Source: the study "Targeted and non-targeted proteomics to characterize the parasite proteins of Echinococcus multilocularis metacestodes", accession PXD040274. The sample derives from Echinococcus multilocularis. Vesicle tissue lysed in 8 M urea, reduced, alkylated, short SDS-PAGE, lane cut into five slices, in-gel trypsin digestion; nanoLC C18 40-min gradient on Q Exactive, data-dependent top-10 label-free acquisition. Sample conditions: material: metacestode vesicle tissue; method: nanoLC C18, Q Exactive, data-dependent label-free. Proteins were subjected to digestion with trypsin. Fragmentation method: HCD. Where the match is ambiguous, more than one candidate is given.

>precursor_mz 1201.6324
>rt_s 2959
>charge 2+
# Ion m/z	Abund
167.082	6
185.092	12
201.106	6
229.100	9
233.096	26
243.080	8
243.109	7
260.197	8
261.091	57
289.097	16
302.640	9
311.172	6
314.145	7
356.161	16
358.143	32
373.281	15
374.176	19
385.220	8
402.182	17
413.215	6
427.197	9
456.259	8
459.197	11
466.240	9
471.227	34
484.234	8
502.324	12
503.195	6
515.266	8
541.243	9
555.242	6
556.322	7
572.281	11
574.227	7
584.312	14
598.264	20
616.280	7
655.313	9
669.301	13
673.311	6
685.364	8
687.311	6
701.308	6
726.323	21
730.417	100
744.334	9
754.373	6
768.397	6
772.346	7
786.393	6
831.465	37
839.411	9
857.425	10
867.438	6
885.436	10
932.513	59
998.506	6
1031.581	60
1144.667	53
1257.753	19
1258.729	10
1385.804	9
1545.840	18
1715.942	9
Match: EMIAGGGAGLC(+57.02)QIIVTTPMELLK (secure)
Modified residues: carbamidomethylation on C11; Calculated monoisotopic mass: 2401.2419 Da; Matched intensity: 79%; Organism: Echinococcus multilocularis; Order not shown by the fragments: E1-M2, A4-G7, P18-M19, L22-K23
Explained peaks: {"260.197": "y2", "373.281": "y3", "502.324": "y4", "730.417": "y6", "831.465": "y7", "932.513": "y8", "1031.581": "y9", "1144.667": "y10", "1257.753": "y11", "1385.804": "y12", "1545.840": "y13", "1715.942": "y15", "261.091": "b2", "374.176": "b3", "616.280": "b7", "687.311": "b8", "744.334": "b9", "857.425": "b10", "243.080": "b2-H2O", "356.161": "b3-H2O", "427.197": "b4-H2O", "541.243": "b6-H2O", "598.264": "b7-H2O", "669.301": "b8-H2O", "726.323": "b9-H2O", "839.411": "b10-H2O", "233.096": "a2", "201.106": "int PM-CO", "229.100": "int PM", "243.109": "int AGGG", "289.097": "int C(+57.02)Q", "358.143": "int PME", "402.182": "int LC(+57.02)Q", "471.227": "int PMEL", "515.266": "int LC(+57.02)QI", "584.312": "int PMELL"}